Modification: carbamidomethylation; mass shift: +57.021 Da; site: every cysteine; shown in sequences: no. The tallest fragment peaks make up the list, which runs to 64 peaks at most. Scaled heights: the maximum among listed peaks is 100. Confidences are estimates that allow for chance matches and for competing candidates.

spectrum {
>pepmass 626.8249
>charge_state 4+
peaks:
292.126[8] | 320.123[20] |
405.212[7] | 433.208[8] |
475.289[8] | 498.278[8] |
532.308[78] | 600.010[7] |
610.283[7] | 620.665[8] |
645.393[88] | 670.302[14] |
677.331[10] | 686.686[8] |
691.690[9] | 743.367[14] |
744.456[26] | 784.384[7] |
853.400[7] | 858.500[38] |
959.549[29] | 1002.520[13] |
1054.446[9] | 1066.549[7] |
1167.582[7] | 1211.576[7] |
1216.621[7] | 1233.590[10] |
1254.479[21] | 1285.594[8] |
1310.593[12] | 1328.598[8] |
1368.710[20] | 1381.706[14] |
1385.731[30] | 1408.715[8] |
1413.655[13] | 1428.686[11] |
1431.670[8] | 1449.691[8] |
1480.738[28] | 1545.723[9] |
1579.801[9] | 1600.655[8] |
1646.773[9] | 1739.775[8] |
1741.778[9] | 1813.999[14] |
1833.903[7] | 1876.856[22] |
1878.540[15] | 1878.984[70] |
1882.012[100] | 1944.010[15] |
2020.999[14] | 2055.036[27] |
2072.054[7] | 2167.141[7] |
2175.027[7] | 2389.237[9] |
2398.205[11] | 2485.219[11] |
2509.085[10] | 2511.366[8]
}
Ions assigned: 475.289: y4, 532.308: y5, 645.393: y6, 744.456: y7, 858.500: y8, 959.549: y9, 691.690: y19^3, 1545.723: b14, 1646.773: b15, 1368.710: y13-H2O, 2055.036: y19-H2O, 743.367: b7-NH3, 1285.594: b12-NH3, 1413.655: b13-NH3
ID: NGFIQSLKDDPSQS[+27.9949]TNVLGEAKK (confidence 0.20); NGFIQSLKDDPS[+27.9949]QSTNVLGEAKK (confidence 0.15)

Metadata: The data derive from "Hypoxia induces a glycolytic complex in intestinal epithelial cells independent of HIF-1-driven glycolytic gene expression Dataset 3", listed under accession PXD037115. The sample originates from Homo sapiens. The sample: strain: Caco-2; material: cells. Proteins were cut into peptides with trypsin. Which instrument? Q Exactive. Note that fragments of known charge are reported as if singly charged.